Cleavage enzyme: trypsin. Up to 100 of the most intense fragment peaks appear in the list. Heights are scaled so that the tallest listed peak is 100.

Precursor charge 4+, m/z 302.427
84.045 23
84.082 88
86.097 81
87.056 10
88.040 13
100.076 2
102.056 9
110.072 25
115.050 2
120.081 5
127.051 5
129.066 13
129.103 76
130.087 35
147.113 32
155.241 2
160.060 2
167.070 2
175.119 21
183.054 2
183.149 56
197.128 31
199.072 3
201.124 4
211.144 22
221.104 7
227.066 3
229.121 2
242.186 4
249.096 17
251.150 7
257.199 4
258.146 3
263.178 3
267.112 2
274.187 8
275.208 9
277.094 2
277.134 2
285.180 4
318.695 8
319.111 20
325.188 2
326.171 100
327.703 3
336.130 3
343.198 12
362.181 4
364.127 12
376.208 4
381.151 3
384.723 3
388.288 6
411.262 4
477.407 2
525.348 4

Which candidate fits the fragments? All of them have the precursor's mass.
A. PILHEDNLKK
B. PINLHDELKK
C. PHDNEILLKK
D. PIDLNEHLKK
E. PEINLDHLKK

D = PIDLNEHLKK.

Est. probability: 99%
Peak assignments: 84.045 Imm-E-H2O; 84.082 Imm-K-NH3; 86.097 Imm-L/I; 87.056 Imm-N; 88.040 Imm-D; 102.056 Imm-E; 110.072 Imm-H; 129.103 y1-H2O; 130.087 y1-NH3; 147.113 y1; 183.149 a2; 211.144 b2; 242.186 internal-LK; 251.150 internal-HL; 257.199 y2-H2O; 263.178 y4^2+; 275.208 y2; 318.695 y5-H2O^2+; 326.171 b3; 327.703 y5^2+; 376.208 y6-NH3^2+; 381.151 internal-NEH; 384.723 y6^2+; 388.288 y3; 525.348 y4